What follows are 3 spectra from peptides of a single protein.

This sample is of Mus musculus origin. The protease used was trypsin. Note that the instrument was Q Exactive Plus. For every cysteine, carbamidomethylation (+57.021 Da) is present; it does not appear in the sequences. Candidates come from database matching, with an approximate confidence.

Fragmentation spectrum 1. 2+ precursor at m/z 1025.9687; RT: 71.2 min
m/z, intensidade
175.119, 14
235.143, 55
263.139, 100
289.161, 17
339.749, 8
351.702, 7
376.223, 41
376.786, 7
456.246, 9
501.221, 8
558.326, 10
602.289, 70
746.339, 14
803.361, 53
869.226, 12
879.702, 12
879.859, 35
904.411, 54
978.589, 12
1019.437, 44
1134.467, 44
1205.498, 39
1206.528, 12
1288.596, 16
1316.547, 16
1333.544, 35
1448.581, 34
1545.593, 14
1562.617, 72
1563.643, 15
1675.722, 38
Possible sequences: {"YVLLNDQADDTGGSPSENR": "99%"}
Fragment ions: b2 at 263.139 | y15 at 1562.617 | y5 at 602.289 | a2 at 235.143 | y9 at 904.411 | y8 at 803.361 | y10 at 1019.437 | y11 at 1134.467 | b3 at 376.223 | y12 at 1205.498 | y16 at 1675.722 | y13 at 1333.544 | y14 at 1448.581 | y2 at 289.161 | y13-NH3 at 1316.547 | y15-NH3 at 1545.593 | y1 at 175.119 | y7 at 746.339 | int LLND at 456.246 | y10-H2O++ at 501.221

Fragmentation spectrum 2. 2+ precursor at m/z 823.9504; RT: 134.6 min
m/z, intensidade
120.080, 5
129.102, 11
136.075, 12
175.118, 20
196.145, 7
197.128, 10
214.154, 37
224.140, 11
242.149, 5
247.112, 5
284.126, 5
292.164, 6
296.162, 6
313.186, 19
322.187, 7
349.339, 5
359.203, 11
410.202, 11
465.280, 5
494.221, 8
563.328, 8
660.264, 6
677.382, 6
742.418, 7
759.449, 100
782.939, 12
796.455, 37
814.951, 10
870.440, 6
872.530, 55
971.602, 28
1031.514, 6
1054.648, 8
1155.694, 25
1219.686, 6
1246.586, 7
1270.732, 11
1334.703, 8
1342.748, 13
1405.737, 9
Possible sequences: {"QLADTM[Oxidation]VLPVIQFR": "99%"}
Fragment ions: y6 at 759.449 | y7 at 872.530 | a2 at 214.154 | y8 at 971.602 | y1 at 175.118 | b3 at 313.186 | b4-H2O at 410.202 | b2-H2O at 224.140 | int PV at 197.128 | precursor-H2O++ at 814.951 | y12 at 1405.737 | y4 at 563.328 | y11 at 1334.703 | y2 at 322.187 | y6-NH3 at 742.418 | b3-NH3 at 296.162 | y10 at 1219.686 | b8-H2O at 870.440 | int M[Oxidation]V at 247.112 | F immonium at 120.080 | b2 at 242.149

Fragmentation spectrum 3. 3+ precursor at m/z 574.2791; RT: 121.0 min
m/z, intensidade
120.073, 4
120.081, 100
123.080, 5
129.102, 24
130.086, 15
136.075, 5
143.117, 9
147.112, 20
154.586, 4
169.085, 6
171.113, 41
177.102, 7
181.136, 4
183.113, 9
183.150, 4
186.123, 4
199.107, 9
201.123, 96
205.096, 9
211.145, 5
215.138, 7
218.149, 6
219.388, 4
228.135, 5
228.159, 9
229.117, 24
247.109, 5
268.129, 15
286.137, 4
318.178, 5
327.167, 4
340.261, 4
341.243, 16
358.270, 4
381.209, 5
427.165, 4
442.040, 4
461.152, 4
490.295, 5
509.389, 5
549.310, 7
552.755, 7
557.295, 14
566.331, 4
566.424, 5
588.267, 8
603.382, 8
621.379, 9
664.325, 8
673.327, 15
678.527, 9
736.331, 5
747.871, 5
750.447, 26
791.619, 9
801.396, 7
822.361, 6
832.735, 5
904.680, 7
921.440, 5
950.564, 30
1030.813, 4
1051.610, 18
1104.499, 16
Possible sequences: {"DLFGLASSEHDLSMAK": "99%"}
Fragment ions: F immonium at 120.081 | a2 at 201.123 | int GL at 171.113 | b2 at 229.117 | y1-H2O at 129.102 | y1 at 147.112 | y10 at 1104.499 | y13++ at 673.327 | y1-NH3 at 130.086 | int GL-CO at 143.117 | int FG at 205.096 | y6 at 664.325 | y11++ at 588.267 | y7 at 801.396 | y10++ at 552.755 | y5 at 549.310 | int FG-CO at 177.102 | y2 at 218.149 | int LFG at 318.178

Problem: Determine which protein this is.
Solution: DCC-interacting protein 13-beta (Appl2, Q8K3G9).

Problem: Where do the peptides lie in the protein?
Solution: QLADTMVLPVIQFR (106-119), DLFGLASSEHDLSMAK (131-146), YVLLNDQADDTGGSPSENR (638-656).

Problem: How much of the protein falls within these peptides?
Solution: In residues: 49 of 662, or 7%.